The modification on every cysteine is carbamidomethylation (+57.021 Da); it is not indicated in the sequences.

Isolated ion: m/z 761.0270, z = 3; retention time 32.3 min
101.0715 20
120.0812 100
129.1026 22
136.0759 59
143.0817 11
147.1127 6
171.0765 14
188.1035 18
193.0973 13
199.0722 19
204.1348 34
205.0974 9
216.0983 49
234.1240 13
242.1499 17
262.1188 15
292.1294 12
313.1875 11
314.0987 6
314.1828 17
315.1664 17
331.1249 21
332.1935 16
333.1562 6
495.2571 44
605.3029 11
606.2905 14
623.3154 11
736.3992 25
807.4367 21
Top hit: NTDMFGYVDGLNFALQYQGK
Certainty: 90%
Lower-ranked matches: none
PTMs: none | Formula: C103H149N25O32S | Error: +3.1 ppm | Share of listed intensity explained: 93% | Observed mass: 2280.059 Da | Order not fixed by the main ion series: N1-T2, M4-F13
Fragment matches:
ion	m/z
Imm-F	120.08
Imm-Y	136.08
b2	216.10
y4	495.26
y2	204.13
y6	736.40
y1-H2O	129.10
b3	331.12
y7	807.44
Imm-Q	101.07
b2-NH3	199.07
a2	188.10
y3-NH3	315.17
internal-LQ	242.15
y3-H2O	314.18
y3	332.19
internal-NF	262.12
y5-NH3	606.29
internal-NF-CO	234.12
internal-QY	292.13
y5	623.32
internal-ALQ	313.19
internal-FG	205.10
y1	147.11
internal-NFA	333.16
b3-NH3	314.10

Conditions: Proteolysis was carried out with trypsin. Instrument: Q Exactive.